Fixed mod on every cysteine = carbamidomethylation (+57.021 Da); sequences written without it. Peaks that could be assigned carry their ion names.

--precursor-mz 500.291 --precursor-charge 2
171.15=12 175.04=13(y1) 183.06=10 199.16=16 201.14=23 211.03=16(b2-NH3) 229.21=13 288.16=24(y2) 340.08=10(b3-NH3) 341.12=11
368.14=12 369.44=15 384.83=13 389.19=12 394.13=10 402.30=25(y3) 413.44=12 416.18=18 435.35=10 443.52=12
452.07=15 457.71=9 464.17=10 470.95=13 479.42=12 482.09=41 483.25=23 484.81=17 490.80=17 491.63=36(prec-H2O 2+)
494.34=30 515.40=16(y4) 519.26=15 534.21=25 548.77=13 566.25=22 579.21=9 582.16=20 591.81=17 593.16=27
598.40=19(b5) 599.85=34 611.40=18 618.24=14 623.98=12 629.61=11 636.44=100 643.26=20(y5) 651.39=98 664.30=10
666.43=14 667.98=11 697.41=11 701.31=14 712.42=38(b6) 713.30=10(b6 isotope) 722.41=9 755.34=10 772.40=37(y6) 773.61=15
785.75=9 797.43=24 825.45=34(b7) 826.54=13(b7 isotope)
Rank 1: AREQLNLR - 99%
Modifications: none | Matched intensity: 25% | Cleavages seen: 6 of 7 | Residues whose order the peaks leave open: A1-R2

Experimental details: The sample is from Homo sapiens. Conditions of this sample: method: Orbitrap Fusion Lumos, trypsin digest, CID. Protease used: trypsin. Fragmentation | CID. Fragment m/z values are accurate only to about 0.5.